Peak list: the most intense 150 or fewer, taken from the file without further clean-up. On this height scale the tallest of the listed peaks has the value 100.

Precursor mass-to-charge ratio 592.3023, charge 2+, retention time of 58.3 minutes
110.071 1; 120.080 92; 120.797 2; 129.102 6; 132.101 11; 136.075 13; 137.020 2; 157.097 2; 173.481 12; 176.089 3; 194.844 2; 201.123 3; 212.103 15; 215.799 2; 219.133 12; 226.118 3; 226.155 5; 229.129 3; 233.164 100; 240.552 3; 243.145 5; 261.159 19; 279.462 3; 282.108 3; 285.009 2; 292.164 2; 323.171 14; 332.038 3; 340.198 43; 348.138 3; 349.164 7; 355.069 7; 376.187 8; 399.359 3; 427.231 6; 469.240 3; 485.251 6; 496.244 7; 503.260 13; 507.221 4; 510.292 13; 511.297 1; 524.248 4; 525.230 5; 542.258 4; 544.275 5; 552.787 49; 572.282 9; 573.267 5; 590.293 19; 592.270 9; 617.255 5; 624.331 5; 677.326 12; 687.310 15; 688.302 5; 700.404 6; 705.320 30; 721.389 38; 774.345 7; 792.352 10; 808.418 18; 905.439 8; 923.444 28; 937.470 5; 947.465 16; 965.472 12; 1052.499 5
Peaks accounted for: 132.101 (y1 +L), 219.133 (y2 +S), 510.292 (y4 +KY), 624.331 (y5 +N), 721.389 (y6 +P), 808.418 (y7 +S), 923.444 (y8 +D), 261.159 (b2 +FL), 376.187 (b3 +D), 965.472 (b8), 1052.499 (b9 +S), 201.123 (y2-H2O), 905.439 (y8-H2O), 243.145 (b2-H2O), 542.258 (b5-H2O), 947.465 (b8-H2O), 233.164 (a2), 937.470 (a8), 212.103 (PN internal), 292.164 (KY internal), 340.198 (PNK internal), 427.231 (SPNK internal), 503.260 (PNKY internal), 590.293 (PNKYS internal), 120.080 (immonium F), 136.075 (immonium Y), 511.297 (y4 isotope)
Possible sequences:
1. FLDSPNKYSL [99%]
Molecular formula: C55H82N12O17 | Theoretical neutral mass: 1182.5921 Da | Matched intensity: 64% | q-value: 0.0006

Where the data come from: Species: Homo sapiens. The sample: run type: fraction series; strain: SK-N-MC expressing HLA-A*02:01; material: cells; health: Ewing sarcoma; treatment: untreated; extract: HLA class I peptides (bb7.2 immunoprecipitation); fraction: 10. The analysis was done without digesting the sample with a protease. MS used: Orbitrap Fusion.